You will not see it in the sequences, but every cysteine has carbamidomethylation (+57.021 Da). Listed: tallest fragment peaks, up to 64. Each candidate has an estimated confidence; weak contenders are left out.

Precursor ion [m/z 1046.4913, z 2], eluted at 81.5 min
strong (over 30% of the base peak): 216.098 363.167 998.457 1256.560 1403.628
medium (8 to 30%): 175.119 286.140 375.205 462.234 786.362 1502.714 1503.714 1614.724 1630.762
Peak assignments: 175.119 [y1], 998.457 [y8], 1256.560 [y11], 1403.628 [y12], 1630.762 [y14], 216.098 [b2], 363.167 [b3], 462.234 [b4], 375.205 [int QFV]
Best candidate: SQFVQVFGNSPDETAYFR - good, 90%
Molecular formula: C95H134N24O30; Error: -0.8 ppm; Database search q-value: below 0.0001; Organism: Solanum lycopersicum; Precursor neutral mass: 2090.968 Da

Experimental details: The sample was prepared from Solanum lycopersicum. The sample: strain: Micro-Tom; material: stamens from 10 mm floral buds. Protease: trypsin. Mass spectrometer: Q Exactive.